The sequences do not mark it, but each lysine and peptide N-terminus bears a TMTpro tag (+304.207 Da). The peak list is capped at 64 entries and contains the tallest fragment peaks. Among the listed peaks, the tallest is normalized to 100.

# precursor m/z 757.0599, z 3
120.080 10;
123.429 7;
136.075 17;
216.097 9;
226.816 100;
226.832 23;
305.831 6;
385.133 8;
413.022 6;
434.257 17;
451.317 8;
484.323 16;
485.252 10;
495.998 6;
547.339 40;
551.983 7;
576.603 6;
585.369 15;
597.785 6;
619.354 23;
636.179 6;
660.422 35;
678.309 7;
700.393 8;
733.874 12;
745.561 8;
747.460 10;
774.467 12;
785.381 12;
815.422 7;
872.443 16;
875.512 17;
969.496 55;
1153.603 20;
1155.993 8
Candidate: ELLSQYDFPGDDTPIVR, confident, 99%
Mass error: -0.9 ppm
Bond coverage: 12 of 16
Observed mass: 2268.158 Da
Fragment ions: 484.323: y4+ | 585.369: y5+ | 700.393: y6+ | 815.422: y7+ | 872.443: y8+ | 969.496: y9+ | 485.252: y9++ | 434.257: b1+ | 547.339: b2+ | 660.422: b3+ | 747.460: b4+ | 875.512: b5+ | 1153.603: b7+ | 216.097: internal SQ | 385.133: internal PGDD | 120.080: immonium F | 136.075: immonium Y

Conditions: Digestion of the proteins employed trypsin. The measurements were made on Orbitrap Fusion Lumos.